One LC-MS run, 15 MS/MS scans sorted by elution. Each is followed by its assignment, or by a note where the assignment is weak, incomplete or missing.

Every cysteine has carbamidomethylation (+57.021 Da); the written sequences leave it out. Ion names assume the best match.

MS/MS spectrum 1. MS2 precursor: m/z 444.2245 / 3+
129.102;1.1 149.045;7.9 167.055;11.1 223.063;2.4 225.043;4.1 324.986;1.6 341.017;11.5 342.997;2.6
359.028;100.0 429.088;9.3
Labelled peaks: 129.102 = y1-H2O
Matches: {"MGSETYHHLKK": 0.60, "something unlisted": 0.40}

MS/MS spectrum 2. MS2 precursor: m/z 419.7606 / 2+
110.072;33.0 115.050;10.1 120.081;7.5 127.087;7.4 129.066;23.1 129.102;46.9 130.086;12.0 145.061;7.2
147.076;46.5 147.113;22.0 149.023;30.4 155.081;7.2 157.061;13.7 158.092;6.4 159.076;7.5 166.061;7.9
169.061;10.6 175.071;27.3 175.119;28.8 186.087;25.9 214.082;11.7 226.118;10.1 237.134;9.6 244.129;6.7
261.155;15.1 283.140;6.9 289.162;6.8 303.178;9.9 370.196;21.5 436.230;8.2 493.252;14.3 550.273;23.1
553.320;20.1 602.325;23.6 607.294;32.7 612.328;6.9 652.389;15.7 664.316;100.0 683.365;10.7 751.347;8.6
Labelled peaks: 110.072 = imm. H, 129.102 = y1-H2O, 130.086 = y1-NH3, 147.113 = y1
Matches: {"HKLEIAK": 0.60, "something unlisted": 0.40}
Probably mixed in: SSGGGGFNR/2 at m/z 419.69, with 175.071 = b2, 175.119 = y1, 289.162 = y2, 436.230 = y3, 493.252 = y4, 550.273 = y5, 607.294 = y6, 664.316 = y7, 751.347 = y8

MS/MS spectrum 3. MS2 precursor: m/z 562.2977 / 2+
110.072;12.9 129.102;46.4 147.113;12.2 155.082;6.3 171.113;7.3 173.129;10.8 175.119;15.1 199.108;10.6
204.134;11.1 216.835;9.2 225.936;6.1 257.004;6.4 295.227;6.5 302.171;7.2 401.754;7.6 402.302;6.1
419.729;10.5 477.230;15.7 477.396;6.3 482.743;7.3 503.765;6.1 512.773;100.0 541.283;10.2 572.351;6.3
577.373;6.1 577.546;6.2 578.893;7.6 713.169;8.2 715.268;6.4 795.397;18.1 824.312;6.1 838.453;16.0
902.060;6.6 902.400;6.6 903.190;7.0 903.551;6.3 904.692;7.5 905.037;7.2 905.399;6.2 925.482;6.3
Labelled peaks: 110.072 = imm. H, 171.113 = a2, 175.119 = y1, 199.108 = b2, 419.729 = y8(2+), 541.283 = y5, 838.453 = y8, 925.482 = y9
Matches: {"TPSPTVSAAHR": 0.90}

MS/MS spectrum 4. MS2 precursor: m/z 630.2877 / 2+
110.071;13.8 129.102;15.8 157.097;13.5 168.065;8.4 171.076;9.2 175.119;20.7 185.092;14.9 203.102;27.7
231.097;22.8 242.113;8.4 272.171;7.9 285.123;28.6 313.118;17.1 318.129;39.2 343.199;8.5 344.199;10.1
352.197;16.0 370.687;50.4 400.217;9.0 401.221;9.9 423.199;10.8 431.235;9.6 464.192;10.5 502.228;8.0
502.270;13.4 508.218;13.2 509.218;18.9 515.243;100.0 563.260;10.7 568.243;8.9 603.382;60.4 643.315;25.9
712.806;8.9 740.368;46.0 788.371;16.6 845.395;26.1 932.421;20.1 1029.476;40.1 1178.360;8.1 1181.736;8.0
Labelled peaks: 157.097 = PS-CO internal, 175.119 = y1, 185.092 = PS internal, 203.102 = a2, 231.097 = b2, 242.113 = PSG internal, 423.199 = y7(2+), 464.192 = y3, 515.243 = y9(2+), 563.260 = y4, 788.371 = y6, 845.395 = y7, 932.421 = y8, 1029.476 = y9
Matches: {"TEPSGPQVECR": 0.99}

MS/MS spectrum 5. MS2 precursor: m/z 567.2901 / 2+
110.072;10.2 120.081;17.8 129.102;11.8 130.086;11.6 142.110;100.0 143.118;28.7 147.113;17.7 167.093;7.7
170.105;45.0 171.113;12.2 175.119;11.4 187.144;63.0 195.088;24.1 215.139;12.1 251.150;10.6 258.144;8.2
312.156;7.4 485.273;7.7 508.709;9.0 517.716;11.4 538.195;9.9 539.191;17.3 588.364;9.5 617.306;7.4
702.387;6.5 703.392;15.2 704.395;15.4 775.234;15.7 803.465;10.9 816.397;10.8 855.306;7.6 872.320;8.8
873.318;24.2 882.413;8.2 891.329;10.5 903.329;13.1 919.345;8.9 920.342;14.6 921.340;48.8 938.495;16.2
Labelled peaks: 110.072 = imm. H, 120.081 = imm. F, 129.102 = y1-H2O, 130.086 = y1-NH3, 143.118 = a2, 147.113 = y1, 171.113 = b2, 258.144 = y2-H2O, 617.306 = y5, 816.397 = y7
Matches: {"VAFAQGHFEK": 0.90}

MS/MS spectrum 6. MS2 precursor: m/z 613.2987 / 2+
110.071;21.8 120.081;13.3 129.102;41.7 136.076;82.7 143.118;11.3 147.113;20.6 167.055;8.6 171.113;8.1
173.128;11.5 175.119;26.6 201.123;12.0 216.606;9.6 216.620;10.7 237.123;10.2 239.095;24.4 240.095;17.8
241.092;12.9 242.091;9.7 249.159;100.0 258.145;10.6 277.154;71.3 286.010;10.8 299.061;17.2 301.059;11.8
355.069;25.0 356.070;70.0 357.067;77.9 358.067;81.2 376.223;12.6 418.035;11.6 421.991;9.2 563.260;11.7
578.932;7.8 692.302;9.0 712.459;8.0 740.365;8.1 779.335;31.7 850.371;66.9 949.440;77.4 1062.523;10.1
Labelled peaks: 136.076 = imm. Y, 143.118 = VA-CO internal, 171.113 = VA internal, 175.119 = y1, 249.159 = a2, 258.145 = VAS internal, 277.154 = b2, 376.223 = b3, 563.260 = y4, 692.302 = y5, 779.335 = y6, 850.371 = y7, 949.440 = y8, 1062.523 = y9
Matches: {"YLVASEQMER": 0.99}

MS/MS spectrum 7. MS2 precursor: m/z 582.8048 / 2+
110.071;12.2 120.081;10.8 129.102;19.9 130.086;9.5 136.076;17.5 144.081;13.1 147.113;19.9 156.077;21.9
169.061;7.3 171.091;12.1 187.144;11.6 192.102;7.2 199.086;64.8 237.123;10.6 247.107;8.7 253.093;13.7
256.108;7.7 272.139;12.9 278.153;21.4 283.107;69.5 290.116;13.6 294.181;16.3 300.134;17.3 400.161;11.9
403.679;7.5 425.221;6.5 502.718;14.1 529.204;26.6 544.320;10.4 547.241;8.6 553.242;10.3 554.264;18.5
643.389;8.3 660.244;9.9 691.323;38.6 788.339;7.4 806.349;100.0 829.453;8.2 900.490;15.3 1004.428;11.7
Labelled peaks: 136.076 = imm. Y, 237.123 = a2, 247.107 = b2-H2O, 544.320 = y6, 643.389 = y7, 829.453 = y9, 900.490 = y10
Matches: {"YTAGEVAGAIGR": 0.90}

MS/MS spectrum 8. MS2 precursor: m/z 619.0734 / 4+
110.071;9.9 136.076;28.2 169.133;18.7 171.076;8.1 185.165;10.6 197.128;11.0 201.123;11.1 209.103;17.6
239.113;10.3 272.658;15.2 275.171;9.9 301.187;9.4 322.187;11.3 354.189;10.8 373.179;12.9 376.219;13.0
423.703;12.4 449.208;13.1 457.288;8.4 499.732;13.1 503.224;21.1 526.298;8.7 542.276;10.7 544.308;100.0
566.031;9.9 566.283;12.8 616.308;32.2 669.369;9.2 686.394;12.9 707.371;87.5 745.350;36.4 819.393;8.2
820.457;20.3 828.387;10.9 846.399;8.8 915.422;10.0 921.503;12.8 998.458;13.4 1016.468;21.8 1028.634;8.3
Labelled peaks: 110.071 = imm. H, 185.165 = a2, 457.288 = y4, 566.031 = y20(4+), 566.283 = y20(4+) 13C, 669.369 = y6, 819.393 = y14(2+)
Matches: {"VLPVEGQLSCQHLQNTPDGPKR": 0.60, "something unlisted": 0.40}
Probably mixed in: HTTYIETSTIYPATAGK/3 at m/z 618.65, with 239.113 = b2, 275.171 = y3, 376.219 = y4, 503.224 = b4, 544.308 = y6, 616.308 = b5, 707.371 = y7, 745.350 = b6, 820.457 = y8, 846.399 = b7, 921.503 = y9

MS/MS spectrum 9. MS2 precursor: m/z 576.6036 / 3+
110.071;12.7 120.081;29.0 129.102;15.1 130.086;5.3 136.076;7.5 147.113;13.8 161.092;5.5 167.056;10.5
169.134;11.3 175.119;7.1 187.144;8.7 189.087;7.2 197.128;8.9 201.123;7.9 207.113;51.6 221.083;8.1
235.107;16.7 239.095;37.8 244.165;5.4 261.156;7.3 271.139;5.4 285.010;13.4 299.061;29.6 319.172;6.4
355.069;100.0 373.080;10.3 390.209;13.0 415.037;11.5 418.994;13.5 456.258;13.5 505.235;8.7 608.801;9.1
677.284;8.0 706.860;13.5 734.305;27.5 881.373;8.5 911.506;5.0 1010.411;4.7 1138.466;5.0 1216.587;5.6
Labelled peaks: 120.081 = imm. F, 175.119 = y1, 207.113 = a2, 235.107 = b2, 319.172 = y3, 390.209 = y4, 505.235 = y5, 677.284 = y7, 734.305 = y8, 881.373 = y9, 1010.411 = y10, 1138.466 = y11
Matches: {"SFLK[+114.0429]QEFGGDDASGR": 0.99}

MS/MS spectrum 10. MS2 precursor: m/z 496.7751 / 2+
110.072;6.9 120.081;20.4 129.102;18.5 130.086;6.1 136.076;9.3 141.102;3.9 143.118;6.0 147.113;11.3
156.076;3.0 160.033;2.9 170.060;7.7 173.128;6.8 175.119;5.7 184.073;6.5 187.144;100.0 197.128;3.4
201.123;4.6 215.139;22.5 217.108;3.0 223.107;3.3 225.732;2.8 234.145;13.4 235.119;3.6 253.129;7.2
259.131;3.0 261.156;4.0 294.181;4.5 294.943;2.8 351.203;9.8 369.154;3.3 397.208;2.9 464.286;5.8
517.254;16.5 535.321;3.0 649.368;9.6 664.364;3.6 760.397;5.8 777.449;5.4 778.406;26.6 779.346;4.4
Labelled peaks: 120.081 = imm. F, 129.102 = y1-H2O, 130.086 = y1-NH3, 147.113 = y1, 187.144 = a2, 197.128 = b2-H2O, 215.139 = b2, 294.181 = y2, 351.203 = y3, 464.286 = y4, 535.321 = y5, 649.368 = y6, 760.397 = y7-H2O, 778.406 = y7
Matches: {"TLENALGFK": 0.99}

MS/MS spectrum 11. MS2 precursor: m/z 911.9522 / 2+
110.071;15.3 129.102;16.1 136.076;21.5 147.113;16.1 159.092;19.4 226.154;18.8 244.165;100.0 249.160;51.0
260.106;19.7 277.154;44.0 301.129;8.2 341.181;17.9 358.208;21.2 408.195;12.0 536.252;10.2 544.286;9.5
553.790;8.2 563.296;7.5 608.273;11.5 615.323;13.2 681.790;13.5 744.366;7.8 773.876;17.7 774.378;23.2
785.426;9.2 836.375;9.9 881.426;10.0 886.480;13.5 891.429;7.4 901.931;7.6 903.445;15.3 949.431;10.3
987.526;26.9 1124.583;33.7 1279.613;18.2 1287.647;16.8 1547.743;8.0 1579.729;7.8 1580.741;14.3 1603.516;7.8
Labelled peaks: 110.071 = imm. H, 129.102 = y1-H2O, 136.076 = imm. Y, 147.113 = y1, 159.092 = imm. W, 226.154 = y2-H2O, 244.165 = y2, 249.160 = a2, 260.106 = MQ internal, 277.154 = b2, 301.129 = YH internal, 341.181 = y3-NH3, 358.208 = y3, 408.195 = b3, 536.252 = b4, 544.286 = y4, 553.790 = y10-H2O(2+), 615.323 = y5, 773.876 = y13(2+), 774.378 = y13(2+) 13C, 785.426 = y7, 836.375 = b6, 886.480 = y8, 903.445 = p-NH3(2+), 987.526 = y9, 1124.583 = y10, 1279.613 = b11, 1287.647 = y11, 1579.729 = b13, 1580.741 = b13 13C
Matches: {"YIMQYHTTGLAWNPK": 0.99}

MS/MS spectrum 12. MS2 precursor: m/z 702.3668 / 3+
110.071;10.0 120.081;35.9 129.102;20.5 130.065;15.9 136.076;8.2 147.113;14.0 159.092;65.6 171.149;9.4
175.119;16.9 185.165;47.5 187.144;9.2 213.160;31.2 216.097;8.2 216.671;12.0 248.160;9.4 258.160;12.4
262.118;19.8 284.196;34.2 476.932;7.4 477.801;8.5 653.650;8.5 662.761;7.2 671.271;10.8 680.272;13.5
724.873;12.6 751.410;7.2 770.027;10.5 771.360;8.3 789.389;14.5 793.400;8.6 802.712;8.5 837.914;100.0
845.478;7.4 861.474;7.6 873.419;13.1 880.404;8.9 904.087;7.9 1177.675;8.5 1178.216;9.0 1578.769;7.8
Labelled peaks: 110.071 = imm. H, 120.081 = imm. F, 136.076 = imm. Y, 175.119 = y1, 185.165 = a2, 213.160 = b2, 284.196 = b3, 789.389 = y14(2+), 837.914 = y15(2+), 861.474 = y8
Matches: {"VIAFPPGHFYDSATGEIKR": 0.90}

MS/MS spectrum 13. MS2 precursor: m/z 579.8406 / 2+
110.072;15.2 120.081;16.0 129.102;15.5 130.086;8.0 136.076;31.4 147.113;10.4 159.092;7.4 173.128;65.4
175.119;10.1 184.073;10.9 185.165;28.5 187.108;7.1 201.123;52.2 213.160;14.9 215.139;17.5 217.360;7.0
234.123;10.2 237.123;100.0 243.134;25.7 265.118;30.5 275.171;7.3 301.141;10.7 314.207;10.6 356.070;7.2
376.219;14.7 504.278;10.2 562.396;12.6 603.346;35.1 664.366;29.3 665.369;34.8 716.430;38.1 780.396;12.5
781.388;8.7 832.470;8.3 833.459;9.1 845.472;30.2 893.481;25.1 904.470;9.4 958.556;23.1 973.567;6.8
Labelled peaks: 129.102 = y1-H2O, 130.086 = y1-NH3, 147.113 = y1, 173.128 = a2, 201.123 = b2, 275.171 = y3, 314.207 = b3, 376.219 = y4, 504.278 = y5, 603.346 = y6, 716.430 = y7, 845.472 = y8, 958.556 = y9
Matches: {"SLLEIVQTGAK": 0.99}

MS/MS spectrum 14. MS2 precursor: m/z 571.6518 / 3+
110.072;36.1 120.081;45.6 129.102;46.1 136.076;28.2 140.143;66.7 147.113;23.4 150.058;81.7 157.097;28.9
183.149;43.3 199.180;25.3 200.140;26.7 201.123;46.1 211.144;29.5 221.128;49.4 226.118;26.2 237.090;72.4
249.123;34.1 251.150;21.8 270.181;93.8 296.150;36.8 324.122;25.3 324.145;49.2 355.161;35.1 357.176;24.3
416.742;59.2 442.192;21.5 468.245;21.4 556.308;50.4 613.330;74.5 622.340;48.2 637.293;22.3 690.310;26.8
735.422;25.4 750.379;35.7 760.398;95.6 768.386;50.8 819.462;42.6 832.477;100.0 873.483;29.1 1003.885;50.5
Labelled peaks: 110.072 = imm. H, 129.102 = y1-H2O, 147.113 = y1, 251.150 = b2, 416.742 = y8(2+), 622.340 = y6, 637.293 = b6-H2O, 735.422 = y7, 750.379 = b7-H2O, 768.386 = b7, 832.477 = y8
Matches: {"LHSTESLLPLSTLSSK": 0.90}
Probably mixed in: GVLLFGPPGTGK/2 at m/z 571.83, with 157.097 = b2, 270.181 = b3, 556.308 = y6, 613.330 = y7, 760.398 = y8, 873.483 = y9

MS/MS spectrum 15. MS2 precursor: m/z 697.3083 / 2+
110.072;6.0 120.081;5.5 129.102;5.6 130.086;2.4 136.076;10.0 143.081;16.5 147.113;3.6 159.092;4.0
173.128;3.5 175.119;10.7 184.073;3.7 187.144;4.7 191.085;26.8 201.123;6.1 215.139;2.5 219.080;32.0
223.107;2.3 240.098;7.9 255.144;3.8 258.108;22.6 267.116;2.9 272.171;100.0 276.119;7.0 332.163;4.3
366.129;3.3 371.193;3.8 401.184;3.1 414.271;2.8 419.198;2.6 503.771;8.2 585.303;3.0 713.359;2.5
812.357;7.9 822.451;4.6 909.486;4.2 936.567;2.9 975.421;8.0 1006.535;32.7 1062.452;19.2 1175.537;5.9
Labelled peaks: 120.081 = imm. F, 136.076 = imm. Y, 173.128 = IS-CO internal, 175.119 = y1, 191.085 = a2, 201.123 = IS internal, 219.080 = b2, 255.144 = y2-NH3, 272.171 = y2, 332.163 = b3, 366.129 = SYD internal, 401.184 = b4-H2O, 419.198 = b4, 812.357 = y6, 975.421 = y7, 1062.452 = y8, 1175.537 = y9
Matches: {"SMISYDFYDPR": 0.99}
Probably mixed in: SSTLPSGPFVQFK/2 at m/z 697.87, with 147.113 = y1, 276.119 = b3, 822.451 = y7, 909.486 = y8, 1006.535 = y9

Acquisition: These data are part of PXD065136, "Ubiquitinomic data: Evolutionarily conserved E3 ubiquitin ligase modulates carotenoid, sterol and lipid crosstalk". The sample material stems from Phaffia rhodozyma. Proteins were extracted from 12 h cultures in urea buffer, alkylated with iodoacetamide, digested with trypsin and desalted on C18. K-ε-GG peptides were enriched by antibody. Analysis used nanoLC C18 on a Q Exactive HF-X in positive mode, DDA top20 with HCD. The sample: strain: CBS 6938; material: cells; time: 12 h culture; extract: K-ε-GG ubiquitin remnant peptide enrichment. The protease here was trypsin. Instrument = Q Exactive HF-X; fragmentation = HCD.